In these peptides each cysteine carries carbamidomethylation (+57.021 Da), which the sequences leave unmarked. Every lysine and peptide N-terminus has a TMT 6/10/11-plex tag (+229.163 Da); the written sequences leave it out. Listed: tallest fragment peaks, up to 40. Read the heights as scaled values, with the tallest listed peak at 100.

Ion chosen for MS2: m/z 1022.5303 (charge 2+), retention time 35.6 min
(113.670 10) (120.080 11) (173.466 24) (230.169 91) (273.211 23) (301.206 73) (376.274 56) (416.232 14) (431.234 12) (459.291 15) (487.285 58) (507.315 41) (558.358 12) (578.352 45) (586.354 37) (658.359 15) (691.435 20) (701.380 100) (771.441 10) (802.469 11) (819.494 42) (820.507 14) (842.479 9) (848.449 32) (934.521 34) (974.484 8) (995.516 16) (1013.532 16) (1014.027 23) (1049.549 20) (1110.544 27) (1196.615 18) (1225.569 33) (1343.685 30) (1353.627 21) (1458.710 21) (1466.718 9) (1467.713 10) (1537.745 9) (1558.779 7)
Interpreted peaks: y1 = 376.274, y2 = 507.315, y3 = 578.352, y4 = 691.435, y5 = 819.494, y6 = 934.521, y7 = 1049.549, y8 = 1196.615, y9 = 1343.685, y10 = 1458.710, b1 = 301.206, b2 = 487.285, b3 = 586.354, b4 = 701.380, b5 = 848.449, b6 = 995.516, b7 = 1110.544, b8 = 1225.569, b9 = 1353.627, b10 = 1466.718, b11 = 1537.745, y5-NH3 = 802.469, a1 = 273.211, a2 = 459.291, a3 = 558.358, p-H2O²⁺ = 1013.532, p-NH3²⁺ = 1014.027, imm(F) = 120.080, whole tag = 230.169, b10 13C = 1467.713
Assignment: AWVDFFDDQLAMK
Chance of being right: 0.99
Intensity explained: 89%
Backbone bonds with an ion: 12 of 12
Taxon: Chaetomium thermophilum
Observed mass: 2043.046 Da
Order taken from the database: none

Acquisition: The sample analysed here came from Thermochaetoides thermophila. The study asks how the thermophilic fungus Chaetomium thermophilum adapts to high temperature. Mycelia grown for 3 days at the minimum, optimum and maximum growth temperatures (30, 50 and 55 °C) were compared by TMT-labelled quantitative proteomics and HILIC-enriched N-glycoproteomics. The protease here was trypsin. Spectra were recorded on Q Exactive Plus using HCD fragmentation.